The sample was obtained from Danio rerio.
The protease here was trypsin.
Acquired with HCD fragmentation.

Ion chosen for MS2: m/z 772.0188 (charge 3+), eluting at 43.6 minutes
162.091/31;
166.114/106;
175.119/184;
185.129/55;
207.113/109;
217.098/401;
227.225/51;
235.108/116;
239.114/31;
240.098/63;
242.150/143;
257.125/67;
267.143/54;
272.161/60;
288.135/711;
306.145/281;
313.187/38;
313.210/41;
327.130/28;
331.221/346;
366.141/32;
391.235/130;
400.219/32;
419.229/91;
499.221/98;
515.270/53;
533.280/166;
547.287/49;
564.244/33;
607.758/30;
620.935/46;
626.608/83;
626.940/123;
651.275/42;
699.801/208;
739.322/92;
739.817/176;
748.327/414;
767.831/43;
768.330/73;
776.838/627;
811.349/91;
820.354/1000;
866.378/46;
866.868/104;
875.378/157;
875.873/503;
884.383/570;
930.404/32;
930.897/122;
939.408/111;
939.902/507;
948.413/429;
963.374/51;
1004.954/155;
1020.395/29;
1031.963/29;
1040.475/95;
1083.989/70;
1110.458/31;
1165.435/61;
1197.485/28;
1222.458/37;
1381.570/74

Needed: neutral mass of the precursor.
2313.035 Da = 3 × (m/z − 1.00728).

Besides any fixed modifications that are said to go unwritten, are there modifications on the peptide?
No modifications to list.

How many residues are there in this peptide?
It has 22 residues.

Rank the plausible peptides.
FSALQQSGPPSSSSSSMDSDRR, almost certain

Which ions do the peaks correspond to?
y1 175.119; y2 331.221; y2^2+ 166.114; y4 533.280; y4^2+ 267.143; y7 866.378; y10^2+ 564.244; y11^2+ 607.758; y12^2+ 651.275; y13^2+ 699.801; y14^2+ 748.327; y15^2+ 776.838; y16^2+ 820.354; y17^2+ 884.383; y18^2+ 948.413; y19^2+ 1004.954; y20^2+ 1040.475; y21^2+ 1083.989; b2 235.108; b3 306.145; b4 419.229; b5 547.287; y2-18 313.210; y4-18 515.270; y10-17 1110.458; y11-17 1197.485; y13-17 1381.570; y14-18^2+ 739.322; y14-17^2+ 739.817; y15-18^2+ 767.831; y15-17^2+ 768.330; y16-18^2+ 811.349; y17-18^2+ 875.378; y17-17^2+ 875.873; y18-18^2+ 939.408; y18-17^2+ 939.902; y20-17^2+ 1031.963; b2-18 217.098; b3-18 288.135; a2 207.113; a4 391.235; AL internal 185.129; LQ internal 242.150; QQ internal 257.125; SAL internal 272.161; ALQ internal 313.187; SALQ internal 400.219

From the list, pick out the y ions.
y1, y2, y4, y7, y10, y11, y12, y13, y14, y15, y16, y17, y18, y19, y20 and y21.

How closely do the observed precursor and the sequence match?
Compared with the calculated m/z (772.0170), the error amounts to +2.3 ppm.

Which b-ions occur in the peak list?
b2, b3, b4 and b5.

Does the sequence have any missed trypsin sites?
1 in total, after R21.